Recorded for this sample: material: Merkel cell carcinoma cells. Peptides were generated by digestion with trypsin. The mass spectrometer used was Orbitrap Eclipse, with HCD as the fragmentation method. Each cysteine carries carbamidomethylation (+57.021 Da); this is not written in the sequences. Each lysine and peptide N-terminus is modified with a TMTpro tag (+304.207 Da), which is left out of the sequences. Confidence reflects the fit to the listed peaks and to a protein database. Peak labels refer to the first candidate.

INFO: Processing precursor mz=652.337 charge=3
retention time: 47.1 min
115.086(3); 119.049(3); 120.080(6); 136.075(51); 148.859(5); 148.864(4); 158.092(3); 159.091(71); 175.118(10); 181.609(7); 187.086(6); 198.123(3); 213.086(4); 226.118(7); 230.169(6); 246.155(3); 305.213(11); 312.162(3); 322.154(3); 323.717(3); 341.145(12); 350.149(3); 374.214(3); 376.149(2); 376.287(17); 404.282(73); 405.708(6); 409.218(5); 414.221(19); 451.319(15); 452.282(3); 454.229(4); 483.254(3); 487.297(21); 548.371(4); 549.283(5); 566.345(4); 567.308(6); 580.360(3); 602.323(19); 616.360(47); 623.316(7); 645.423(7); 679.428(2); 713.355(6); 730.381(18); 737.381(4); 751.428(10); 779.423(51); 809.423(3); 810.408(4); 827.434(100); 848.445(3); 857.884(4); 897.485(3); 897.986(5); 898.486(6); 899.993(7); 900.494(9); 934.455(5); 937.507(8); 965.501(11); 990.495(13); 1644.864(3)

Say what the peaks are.
175.118 y1+, 246.155 y2+, 374.214 y3+, 487.297 y4+, 602.323 y5+, 730.381 y6+, 827.434 y7+, 414.221 y7++, 990.495 y8+, 404.282 b1+, 616.360 b3+, 779.423 b4+, 965.501 b5+, 158.092 y1-NH3+, 713.355 y6-NH3+, 809.423 y7-H2O+, 810.408 y7-NH3+, 405.708 y7-NH3++, 376.287 a1+, 751.428 a4+, 937.507 a5+, 198.123 PQ-CO internal, 213.086 PD internal, 226.118 PQ internal, 322.154 YW-CO internal, 341.145 PQD internal, 350.149 YW internal, 376.149 PDY internal, 454.229 PQDL internal, 136.075 imm(Y), 159.091 imm(W), 305.213 whole tag

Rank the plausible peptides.
VPDYWYPQDLQAR
Reliability: confident

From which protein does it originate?
Glutathione S-transferase theta-1 (GSTT1, P30711), residues 80 to 92.